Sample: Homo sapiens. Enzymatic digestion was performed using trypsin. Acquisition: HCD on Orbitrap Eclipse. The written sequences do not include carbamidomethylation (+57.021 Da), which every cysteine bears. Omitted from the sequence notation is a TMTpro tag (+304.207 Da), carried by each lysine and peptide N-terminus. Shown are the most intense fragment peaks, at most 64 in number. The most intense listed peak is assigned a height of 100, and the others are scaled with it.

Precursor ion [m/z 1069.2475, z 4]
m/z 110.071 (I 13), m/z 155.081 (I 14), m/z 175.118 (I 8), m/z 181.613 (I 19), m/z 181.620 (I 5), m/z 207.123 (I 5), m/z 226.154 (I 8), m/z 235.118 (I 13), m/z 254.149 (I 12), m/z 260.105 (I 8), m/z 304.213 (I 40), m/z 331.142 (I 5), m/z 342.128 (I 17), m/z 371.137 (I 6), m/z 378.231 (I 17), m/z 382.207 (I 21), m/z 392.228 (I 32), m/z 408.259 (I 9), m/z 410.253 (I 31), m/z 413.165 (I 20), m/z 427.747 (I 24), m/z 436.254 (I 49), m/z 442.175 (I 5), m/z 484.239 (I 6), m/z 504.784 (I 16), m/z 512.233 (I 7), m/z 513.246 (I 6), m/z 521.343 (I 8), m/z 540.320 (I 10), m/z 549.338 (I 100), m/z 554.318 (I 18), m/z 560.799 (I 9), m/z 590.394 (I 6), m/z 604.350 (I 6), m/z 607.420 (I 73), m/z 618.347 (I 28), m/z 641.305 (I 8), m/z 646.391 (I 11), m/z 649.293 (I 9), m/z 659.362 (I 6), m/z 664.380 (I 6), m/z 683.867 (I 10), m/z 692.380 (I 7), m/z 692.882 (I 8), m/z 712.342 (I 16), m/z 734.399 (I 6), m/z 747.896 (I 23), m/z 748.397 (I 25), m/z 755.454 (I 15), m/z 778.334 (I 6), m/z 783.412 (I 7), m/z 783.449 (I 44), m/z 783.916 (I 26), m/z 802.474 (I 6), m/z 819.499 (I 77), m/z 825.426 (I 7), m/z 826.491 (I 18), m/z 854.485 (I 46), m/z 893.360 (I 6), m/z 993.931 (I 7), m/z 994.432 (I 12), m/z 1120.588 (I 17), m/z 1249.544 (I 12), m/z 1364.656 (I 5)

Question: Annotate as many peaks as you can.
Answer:
175.118  y1
607.420  y2
304.213  y2(2+)
819.499  y4
410.253  y4(2+)
1120.588  y7
560.799  y7(2+)
1364.656  y9
436.254  b1
549.338  b2
646.391  b3
783.449  b4
392.228  b4(2+)
854.485  b5
427.747  b5(2+)
504.784  b7(2+)
554.318  b8(2+)
618.347  b9(2+)
683.867  b10(2+)
747.896  b11(2+)
783.412  b12(2+)
590.394  y2-NH3
802.474  y4-NH3
993.931  y15-H3PO4(2+)
1249.544  y20-H3PO4(2+)
408.259  a1
521.343  a2
755.454  a4
826.491  a5
155.081  int. PG
207.123  int. PH-CO
235.118  int. PH
254.149  int. PGV
260.105  int. QM
331.142  int. MQA
342.128  int. PED
382.207  int. PGVQ
413.165  int. PEDA
512.233  int. PEDAV
513.246  int. PGVQM
641.305  int. PGVQMQ
649.293  int. PEDAVH
110.071  H immonium
748.397  b11(2+) isotope
994.432  y15-H3PO4(2+) isotope

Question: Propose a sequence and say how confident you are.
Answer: MLPHAPGVQMQAIPEDAVHEDS[+79.9663]GDEDGEDPDKR - high, 99%

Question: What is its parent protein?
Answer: Histone deacetylase 2 (HDAC2, Q92769), residues 373 to 405.